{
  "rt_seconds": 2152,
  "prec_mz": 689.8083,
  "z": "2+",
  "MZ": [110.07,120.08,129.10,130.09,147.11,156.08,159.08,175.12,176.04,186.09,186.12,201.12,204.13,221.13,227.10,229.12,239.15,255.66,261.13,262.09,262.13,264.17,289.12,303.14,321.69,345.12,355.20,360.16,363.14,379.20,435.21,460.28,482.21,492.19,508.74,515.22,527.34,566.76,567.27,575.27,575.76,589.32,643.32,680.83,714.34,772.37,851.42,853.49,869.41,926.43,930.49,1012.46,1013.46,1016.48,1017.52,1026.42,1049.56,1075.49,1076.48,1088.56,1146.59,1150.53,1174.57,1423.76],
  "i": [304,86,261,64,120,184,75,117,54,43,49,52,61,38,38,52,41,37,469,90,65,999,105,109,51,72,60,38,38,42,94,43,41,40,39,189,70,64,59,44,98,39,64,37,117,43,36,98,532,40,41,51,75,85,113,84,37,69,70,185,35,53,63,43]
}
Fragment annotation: 869.41 (y7+) | 110.07 (H immonium) | 515.22 (y4+) | 156.08 (y1+) | 714.34 (int PEKPDF) | 303.14 (y2+) | 435.21 (y7++) | 262.09 (b3+) | 120.08 (F immonium) | 1016.48 (y8+) | 159.08 (b2+) | 345.12 (b4-H2O+) | 1076.48 (b10+) | 643.32 (y5+) | 355.20 (int PEK) | 567.27 (int PEKPD) | 772.37 (y6+) | 492.19 (b5-H2O+) | 508.74 (y8++) | 360.16 (int PDF) | 363.14 (b4+) | 851.42 (y7-H2O+)
ID: TGCTFPEKPDFH
Probability: 99%
Modified residues: none
Theoretical neutral mass: 1377.6023 Da
Precursor mass error: -0.2 ppm
Matched intensity: 37%
Bond coverage: 9 of 11
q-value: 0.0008
Measured neutral mass: 1377.602 Da
Order not shown by the fragments: T1-G2, P9-D10

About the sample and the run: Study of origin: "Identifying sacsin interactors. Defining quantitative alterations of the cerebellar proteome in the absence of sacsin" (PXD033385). Species in the dataset: Homo sapiens and Mus musculus. Experimental condition: strain: C57BL/6; material: cerebellum; genotype: wild type; extract: whole tissue lysate (8 M urea); method: Orbitrap Exploris 480. The peptides result from digestion with trypsin. Ion dissociation was performed by HCD.